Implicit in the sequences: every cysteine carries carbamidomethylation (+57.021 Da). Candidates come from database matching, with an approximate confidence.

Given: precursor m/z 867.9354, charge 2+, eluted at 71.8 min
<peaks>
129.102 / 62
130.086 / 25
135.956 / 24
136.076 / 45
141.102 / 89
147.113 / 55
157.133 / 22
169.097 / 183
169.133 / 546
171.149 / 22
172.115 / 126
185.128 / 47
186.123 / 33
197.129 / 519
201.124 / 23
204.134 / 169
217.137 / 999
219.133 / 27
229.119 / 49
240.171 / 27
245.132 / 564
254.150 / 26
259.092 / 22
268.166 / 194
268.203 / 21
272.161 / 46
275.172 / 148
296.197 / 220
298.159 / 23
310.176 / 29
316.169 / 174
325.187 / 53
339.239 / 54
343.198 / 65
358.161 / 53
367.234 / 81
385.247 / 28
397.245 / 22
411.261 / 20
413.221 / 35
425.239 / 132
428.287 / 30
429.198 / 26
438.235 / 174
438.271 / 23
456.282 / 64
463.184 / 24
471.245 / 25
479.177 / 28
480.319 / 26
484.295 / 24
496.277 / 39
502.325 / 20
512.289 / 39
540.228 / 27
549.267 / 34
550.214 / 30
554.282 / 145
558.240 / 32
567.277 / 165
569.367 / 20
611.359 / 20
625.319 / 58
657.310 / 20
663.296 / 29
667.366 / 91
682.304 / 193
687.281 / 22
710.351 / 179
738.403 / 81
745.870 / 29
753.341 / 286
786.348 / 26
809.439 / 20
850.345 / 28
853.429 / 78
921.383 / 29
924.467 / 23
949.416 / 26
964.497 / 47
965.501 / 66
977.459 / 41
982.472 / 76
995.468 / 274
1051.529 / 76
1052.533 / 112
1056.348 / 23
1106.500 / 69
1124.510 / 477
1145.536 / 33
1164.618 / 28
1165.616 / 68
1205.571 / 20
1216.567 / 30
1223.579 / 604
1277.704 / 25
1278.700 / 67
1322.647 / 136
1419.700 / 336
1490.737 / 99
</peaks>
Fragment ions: 147.113: y_1 +K, 204.134: y_2 +G, 275.172: y_3 +A, 438.235: y_4 +Y, 567.277: y_5 +E, 682.304: y_6 +D, 753.341: y_7 +A, 995.468: y_9 +EL, 1124.510: y_10 +E, 1223.579: y_11 +V, 1322.647: y_12 +V, 1419.700: y_13 +P, 710.351: y_13++, 1490.737: y_14 +A, 745.870: y_14++, 245.132: b_2 +MI, 316.169: b_3 +A, 413.221: b_4 +P, 512.289: b_5 +V, 611.359: b_6 +V, 129.102: y_1-H2O, 130.086: y_1-NH3, 186.123: y_2-H2O, 549.267: y_5-H2O, 977.459: y_9-H2O, 1106.500: y_10-H2O, 1205.571: y_11-H2O, 298.159: b_3-H2O, 217.137: a_2, 484.295: a_5, 141.102: int AP-CO, 169.097: int AP, 169.133: int PV-CO, 197.129: int PV, 201.124: int VE-CO, 229.119: int VE, 259.092: int EE, 268.166: int APV, 296.197: int PVV, 358.161: int VEE, 367.234: int APVV, 425.239: int PVVE, 429.198: int ELAD, 471.245: int VEEL, 479.177: int ADEY, 554.282: int PVVEE, 667.366: int PVVEEL, 136.076: Imm-Y
Possible identities:
1. MIAPVVEELADEYAGK: 99%
Chemical formula: C77H123N17O26S | Precursor error: +1.0 ppm | Matched intensity: 79% | Protein's organism: Dehalobacter restrictus | Observed mass: 1733.856 Da | Residues whose order the peaks leave open: M1-I2, E8-L9
Probable co-eluting peptide: LASAILISPYSDLLEK (2+, m/z 866.99): 185.128: b_2, 272.161: b_3, 343.198: b_4, 456.282: b_5, 502.325: y_4, 569.367: b_6, 964.497: y_8, 1051.529: y_9, 1164.618: y_10, 1277.704: y_11

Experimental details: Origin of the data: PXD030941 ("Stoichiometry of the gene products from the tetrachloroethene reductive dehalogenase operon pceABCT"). The sample was sourced from Dehalobacter restrictus. Protease for the digest: trypsin. Instrument: Orbitrap Exploris 480 (fragmentation by HCD).